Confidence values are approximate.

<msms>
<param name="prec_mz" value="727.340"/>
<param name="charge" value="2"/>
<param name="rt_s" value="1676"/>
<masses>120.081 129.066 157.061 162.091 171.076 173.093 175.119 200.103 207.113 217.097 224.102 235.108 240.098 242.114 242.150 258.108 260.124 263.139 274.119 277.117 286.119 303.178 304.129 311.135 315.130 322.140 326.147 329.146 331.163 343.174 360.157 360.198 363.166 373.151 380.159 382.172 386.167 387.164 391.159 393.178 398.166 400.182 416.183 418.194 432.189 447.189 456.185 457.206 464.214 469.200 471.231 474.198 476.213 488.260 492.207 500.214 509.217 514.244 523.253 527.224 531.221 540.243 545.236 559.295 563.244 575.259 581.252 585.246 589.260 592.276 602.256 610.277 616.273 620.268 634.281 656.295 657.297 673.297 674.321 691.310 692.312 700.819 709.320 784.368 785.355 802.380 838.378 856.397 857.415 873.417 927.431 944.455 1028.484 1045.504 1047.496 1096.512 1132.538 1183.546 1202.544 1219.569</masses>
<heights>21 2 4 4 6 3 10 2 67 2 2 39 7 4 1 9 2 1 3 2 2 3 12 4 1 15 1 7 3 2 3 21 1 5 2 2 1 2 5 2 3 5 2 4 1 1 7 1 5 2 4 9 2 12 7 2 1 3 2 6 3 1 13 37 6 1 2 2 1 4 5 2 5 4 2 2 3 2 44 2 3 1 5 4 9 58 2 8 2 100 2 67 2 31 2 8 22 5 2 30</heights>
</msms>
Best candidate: SFSSTAAQDAQGQR (99%)
Modified residues: none
Chemical formula: C58H92N20O24
Theoretical neutral mass: 1452.6593 Da
Bond coverage: 12 of 13
Protein match: Integral membrane protein GPR180 (GPR180, Q86V85)
Measured neutral mass: 1452.665 Da
Order taken from the database: S1-F2
Assignments: immonium F (120.081), internal TA (173.093), y1 (175.119), internal AQ (200.103), a2 (207.113), b2-H2O (217.097), b2 (235.108), internal STA-H2O (242.114), internal STA (260.124), y2 (303.178), b3-H2O (304.129), internal AQD (315.130), b3 (322.140), internal STAA (331.163), y3-NH3 (343.174), y3 (360.198), internal AAQD (386.167), b4-H2O (391.159), y7-NH3^2+ (393.178), y9-NH3^2+ (464.214), y4-NH3 (471.231), y4 (488.260), b5-H2O (492.207), y10-H2O^2+ (514.244), y10^2+ (523.253), y5 (559.295), b6-H2O (563.244), b6 (581.252), b7-H2O (634.281), y6-NH3 (657.297), y6 (674.321), y7-H2O (784.368), y7-NH3 (785.355), y7 (802.380), y8-NH3 (856.397), y8 (873.417), y9-NH3 (927.431), y9 (944.455), y10-NH3 (1028.484), y10 (1045.504), y11 (1132.538), y12-NH3 (1202.544), y12 (1219.569)

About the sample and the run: The sample under study is from Homo sapiens. MS/MS fragmentation: HCD.